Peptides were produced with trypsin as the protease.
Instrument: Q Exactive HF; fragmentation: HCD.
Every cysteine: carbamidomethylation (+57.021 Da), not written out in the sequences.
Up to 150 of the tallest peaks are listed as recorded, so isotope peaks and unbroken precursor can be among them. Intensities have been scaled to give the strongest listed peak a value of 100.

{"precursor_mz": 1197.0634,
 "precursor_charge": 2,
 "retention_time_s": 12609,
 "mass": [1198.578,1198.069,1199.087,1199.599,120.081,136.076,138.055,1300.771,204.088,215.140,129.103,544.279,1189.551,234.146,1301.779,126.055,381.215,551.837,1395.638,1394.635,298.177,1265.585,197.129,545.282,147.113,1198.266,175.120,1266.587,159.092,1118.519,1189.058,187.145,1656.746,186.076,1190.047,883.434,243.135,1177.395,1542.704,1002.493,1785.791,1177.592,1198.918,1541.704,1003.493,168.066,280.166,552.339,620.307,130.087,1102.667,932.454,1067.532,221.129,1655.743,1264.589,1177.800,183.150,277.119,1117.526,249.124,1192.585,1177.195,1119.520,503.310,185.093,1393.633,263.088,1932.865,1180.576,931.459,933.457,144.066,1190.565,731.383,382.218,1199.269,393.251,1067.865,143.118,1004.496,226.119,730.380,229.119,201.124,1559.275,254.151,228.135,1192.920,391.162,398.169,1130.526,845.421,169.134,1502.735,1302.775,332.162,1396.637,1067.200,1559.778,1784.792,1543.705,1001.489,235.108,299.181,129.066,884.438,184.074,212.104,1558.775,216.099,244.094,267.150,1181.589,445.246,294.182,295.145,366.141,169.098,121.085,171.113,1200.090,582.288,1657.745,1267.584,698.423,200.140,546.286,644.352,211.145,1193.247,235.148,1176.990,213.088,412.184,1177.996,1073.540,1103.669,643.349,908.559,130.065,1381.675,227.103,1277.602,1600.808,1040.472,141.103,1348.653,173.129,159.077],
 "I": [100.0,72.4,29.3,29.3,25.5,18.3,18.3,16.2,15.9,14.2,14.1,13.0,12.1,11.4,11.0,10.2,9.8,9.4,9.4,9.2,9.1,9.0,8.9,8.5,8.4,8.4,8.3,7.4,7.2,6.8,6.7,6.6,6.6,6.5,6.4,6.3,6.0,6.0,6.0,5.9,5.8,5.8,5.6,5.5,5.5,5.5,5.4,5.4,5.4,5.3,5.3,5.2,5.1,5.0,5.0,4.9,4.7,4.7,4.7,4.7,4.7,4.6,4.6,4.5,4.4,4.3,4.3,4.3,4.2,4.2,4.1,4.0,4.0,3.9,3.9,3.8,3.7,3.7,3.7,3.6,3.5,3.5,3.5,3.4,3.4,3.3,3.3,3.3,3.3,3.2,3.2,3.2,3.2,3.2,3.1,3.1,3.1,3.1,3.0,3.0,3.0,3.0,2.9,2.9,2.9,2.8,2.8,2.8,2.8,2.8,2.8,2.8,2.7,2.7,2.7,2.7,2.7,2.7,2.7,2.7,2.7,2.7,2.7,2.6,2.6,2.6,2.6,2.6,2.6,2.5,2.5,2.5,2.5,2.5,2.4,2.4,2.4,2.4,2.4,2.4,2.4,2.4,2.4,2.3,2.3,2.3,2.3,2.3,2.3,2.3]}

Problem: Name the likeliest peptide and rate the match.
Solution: LTTFFENFEFDASNSVYFSK
Confidence: 99%

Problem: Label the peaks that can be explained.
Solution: Imm-F at 120.081 | Imm-F iso1 at 121.085 | y(1)-H2O at 129.103 | y(1)-NH3 at 130.087 | Imm-Y at 136.076 | y(1) at 147.113 | a(2) at 187.145 | b(2)-H2O at 197.129 | b(2) at 215.140 | y(2) at 234.146 | y(2) iso1 at 235.148 | b(3)-H2O at 298.177 | b(3)-H2O iso1 at 299.181 | y(3) at 381.215 | y(3) iso1 at 382.218 | int. FEN at 391.162 | b(4)-H2O at 445.246 | y(4) at 544.279 | y(4) iso1 at 545.282 | y(4) iso2 at 546.286 | y(5) at 643.349 | y(6) at 730.380 | y(8) at 931.459 | y(9) at 1002.493 | y(9) iso1 at 1003.493 | y(9) iso2 at 1004.496 | y(10) at 1117.526 | y(11) at 1264.589 | y(12) at 1393.633

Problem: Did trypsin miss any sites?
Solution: No missed sites.

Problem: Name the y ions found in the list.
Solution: y1, y2, y3, y4, y5, y6, y8, y9, y10, y11 and y12.